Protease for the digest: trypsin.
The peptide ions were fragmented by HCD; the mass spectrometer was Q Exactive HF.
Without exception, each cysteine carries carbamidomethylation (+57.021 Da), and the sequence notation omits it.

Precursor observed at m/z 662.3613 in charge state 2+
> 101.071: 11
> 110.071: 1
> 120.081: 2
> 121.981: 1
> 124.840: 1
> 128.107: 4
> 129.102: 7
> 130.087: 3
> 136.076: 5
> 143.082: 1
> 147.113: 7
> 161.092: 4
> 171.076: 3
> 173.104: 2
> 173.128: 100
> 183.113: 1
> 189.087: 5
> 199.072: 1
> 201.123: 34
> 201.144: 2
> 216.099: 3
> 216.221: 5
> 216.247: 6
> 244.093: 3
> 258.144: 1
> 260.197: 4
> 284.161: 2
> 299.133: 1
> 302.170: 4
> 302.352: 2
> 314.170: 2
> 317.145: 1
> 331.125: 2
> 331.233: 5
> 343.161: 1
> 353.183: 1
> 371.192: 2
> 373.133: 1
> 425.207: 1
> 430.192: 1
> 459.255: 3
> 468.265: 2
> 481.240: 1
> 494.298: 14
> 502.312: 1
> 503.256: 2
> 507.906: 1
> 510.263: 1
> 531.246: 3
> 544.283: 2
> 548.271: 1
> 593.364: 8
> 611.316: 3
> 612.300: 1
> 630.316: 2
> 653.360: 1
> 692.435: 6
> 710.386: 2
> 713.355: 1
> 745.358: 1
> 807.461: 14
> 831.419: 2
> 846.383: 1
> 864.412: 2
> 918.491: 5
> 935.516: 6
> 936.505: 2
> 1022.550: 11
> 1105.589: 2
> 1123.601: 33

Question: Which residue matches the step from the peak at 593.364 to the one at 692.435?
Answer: That is a gap of 99.071, so it matches valine (V) (residue mass 99.068).

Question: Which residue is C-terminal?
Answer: K, that is, lysine.

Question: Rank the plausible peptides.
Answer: TVTSQDVVYALK (secure, 99%)

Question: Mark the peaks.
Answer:
101.07,imm Q
129.10,y1-H2O
130.09,y1-NH3
136.08,imm Y
147.11,y1
161.09,int(TS-CO)
171.08,int(TS-H2O)
173.13,a2
183.11,b2-H2O
189.09,int(TS)
201.12,b2
216.10,int(SQ)
244.09,int(QD)
260.20,y2
284.16,b3-H2O
299.13,int(TSQ-H2O)
302.17,b3
314.17,int(DVV)
317.15,int(TSQ)
331.13,int(SQD)
331.23,y3
343.16,int(QDV)
371.19,b4-H2O
430.19,int(SQDV)
459.26,y8-H2O 2+
468.27,y8 2+
494.30,y4
593.36,y5
653.36,prec-H2O 2+
692.44,y6
713.36,b7-H2O
807.46,y7
918.49,y8-NH3
935.52,y8
1022.55,y9
1105.59,y10-H2O
1123.60,y10

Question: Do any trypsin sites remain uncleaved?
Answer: No missed sites.

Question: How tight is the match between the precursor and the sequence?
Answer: Against the calculated m/z of 662.3614, the error is -0.1 ppm.

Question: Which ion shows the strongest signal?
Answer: At m/z 173.128: a2, corresponding to the first 2 residues (TV), charge 1+, minus CO.